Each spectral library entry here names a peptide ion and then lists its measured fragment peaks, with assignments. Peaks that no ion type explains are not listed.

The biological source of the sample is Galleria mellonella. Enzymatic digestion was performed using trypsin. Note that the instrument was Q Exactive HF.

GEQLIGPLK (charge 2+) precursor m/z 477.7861
  211.145 / 0.04 = internal-PL
  214.155 / 0.06 = internal-QL-CO
  227.175 / 0.01 = internal-LI
  240.098 / 0.05 = internal-EQ-H2O
  242.150 / 0.05 = internal-QL
  242.186 / 0.02 = y2-H2O
  258.109 / 0.03 = internal-EQ
  260.197 / 0.05 = y2
  264.181 / 0.01 = y5²⁺
  268.166 / 0.14 = internal-IGP
  287.136 / 0.02 = a3
  297.121 / 0.05 = b3-H2O
  315.131 / 0.31 = b3
  339.240 / 0.03 = y3-H2O
  355.234 / 0.01 = internal-QLI
  357.250 / 0.29 = y3
  381.252 / 0.04 = internal-LIGP
  400.220 / 0.03 = a4
  410.204 / 0.01 = b4-H2O
  414.272 / 1.00 = y4
  428.215 / 0.08 = b4
  527.357 / 0.46 = y5
  580.310 / 0.02 = b6-H2O
  640.440 / 0.35 = y6
  751.473 / 0.25 = y7-NH3
  768.499 / 0.20 = y7
Certainty: 0.99

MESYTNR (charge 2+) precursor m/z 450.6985
  216.099 / 0.03 = internal-TN
  217.082 / 0.01 = internal-ES
  223.108 / 0.06 = internal-SY-CO
  233.096 / 0.34 = a2
  251.104 / 0.02 = internal-SY
  261.091 / 0.15 = b2
  265.119 / 0.02 = internal-YT
  272.136 / 0.06 = y2-NH3
  289.163 / 0.05 = y2
  330.112 / 0.02 = b3-H2O
  334.141 / 0.01 = internal-SYT-H2O
  348.123 / 0.03 = b3
  352.153 / 0.01 = internal-SYT
  373.184 / 0.06 = y3-NH3
  390.210 / 0.16 = y3
  536.244 / 0.02 = y4-NH3
  553.274 / 0.15 = y4
  622.295 / 0.04 = y5-H2O
  623.282 / 0.06 = y5-NH3
  640.306 / 1.00 = y5
  751.338 / 0.16 = y6-H2O
  769.349 / 0.40 = y6
Certainty: 0.99